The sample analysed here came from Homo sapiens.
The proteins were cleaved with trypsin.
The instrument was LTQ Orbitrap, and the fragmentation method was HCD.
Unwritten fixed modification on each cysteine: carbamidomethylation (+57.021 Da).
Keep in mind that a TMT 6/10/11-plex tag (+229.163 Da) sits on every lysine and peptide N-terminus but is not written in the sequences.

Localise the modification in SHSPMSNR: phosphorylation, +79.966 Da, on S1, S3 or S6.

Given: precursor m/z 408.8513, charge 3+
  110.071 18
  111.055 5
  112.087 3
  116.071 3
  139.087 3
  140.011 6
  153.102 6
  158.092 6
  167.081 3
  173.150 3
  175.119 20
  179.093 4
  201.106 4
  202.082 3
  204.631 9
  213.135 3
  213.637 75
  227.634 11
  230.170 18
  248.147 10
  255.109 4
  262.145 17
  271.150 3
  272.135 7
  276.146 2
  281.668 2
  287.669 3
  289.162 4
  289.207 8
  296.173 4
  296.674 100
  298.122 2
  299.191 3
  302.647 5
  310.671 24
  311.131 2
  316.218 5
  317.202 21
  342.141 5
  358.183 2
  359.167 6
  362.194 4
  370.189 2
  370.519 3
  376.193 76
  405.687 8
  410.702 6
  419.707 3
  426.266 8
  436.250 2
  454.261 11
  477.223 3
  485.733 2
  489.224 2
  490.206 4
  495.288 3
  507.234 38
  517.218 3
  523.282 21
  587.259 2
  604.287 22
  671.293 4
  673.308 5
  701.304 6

SHS(ph)PMSNR, modified at S3. With the modification on S3 there is a fit to b2++ at 227.634, b1 at 317.202 and b2 at 454.261; with it on S1 there is not. Looking at y5++ at 302.647, y4 at 507.234 and y5 at 604.287, the match is with S3, not with S6.

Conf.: 0.99
Peak assignments: 110.071 [Imm-H], 112.087 [Imm-R-NH3], 158.092 [y1-NH3], 175.119 [y1], 202.082 [internal-SN], 227.634 [b2++], 230.170 [whole tag], 262.145 [b3-H3PO4++], 271.150 [y2-H2O], 272.135 [y2-NH3], 289.162 [y2], 289.207 [a1], 302.647 [y5++], 310.671 [b4-H3PO4++], 311.131 [b3++], 317.202 [b1], 358.183 [y3-H2O], 359.167 [y3-NH3], 376.193 [y3], 405.687 [y7-H3PO4++], 419.707 [b6-H3PO4++], 426.266 [a2], 436.250 [b2-H2O], 454.261 [b2], 489.224 [y4-H2O], 490.206 [y4-NH3], 507.234 [y4], 523.282 [b3-H3PO4], 587.259 [y5-NH3], 604.287 [y5], 673.308 [y6-H3PO4]